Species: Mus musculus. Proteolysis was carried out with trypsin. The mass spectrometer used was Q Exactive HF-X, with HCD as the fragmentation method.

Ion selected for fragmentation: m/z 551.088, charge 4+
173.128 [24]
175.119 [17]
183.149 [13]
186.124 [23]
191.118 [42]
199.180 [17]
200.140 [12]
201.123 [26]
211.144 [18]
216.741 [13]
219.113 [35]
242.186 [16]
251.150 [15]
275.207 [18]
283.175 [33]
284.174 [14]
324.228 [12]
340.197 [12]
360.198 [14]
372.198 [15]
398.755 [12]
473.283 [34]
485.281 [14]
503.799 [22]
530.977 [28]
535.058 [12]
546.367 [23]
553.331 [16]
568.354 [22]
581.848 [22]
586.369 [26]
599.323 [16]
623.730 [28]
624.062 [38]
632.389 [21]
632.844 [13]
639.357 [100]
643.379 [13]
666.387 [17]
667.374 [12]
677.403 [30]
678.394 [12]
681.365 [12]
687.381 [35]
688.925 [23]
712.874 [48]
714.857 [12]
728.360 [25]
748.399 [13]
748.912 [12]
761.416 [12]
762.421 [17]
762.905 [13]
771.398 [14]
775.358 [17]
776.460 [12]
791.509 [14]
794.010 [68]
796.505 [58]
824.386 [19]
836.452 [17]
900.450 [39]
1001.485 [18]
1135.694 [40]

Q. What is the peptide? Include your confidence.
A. FANPGKPILKPNKPLILANR (high, 99%)

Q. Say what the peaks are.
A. 175.119 [y1], 191.118 [a2], 219.113 [b2], 283.175 [int. PGK], 324.228 [int. PIL], 340.197 [int. KPN], 360.198 [y3], 398.755 [y7++], 473.283 [y4], 568.354 [y10++], 586.369 [y5], 623.730 [y17+++], 624.062 [y17+++ isotope], 794.010 [y14++], 796.505 [y7], 1135.694 [y10]

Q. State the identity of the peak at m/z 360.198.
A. m/z: 360.198 | Ion: y3 | Description: the last 3 residues (ANR), charge 1+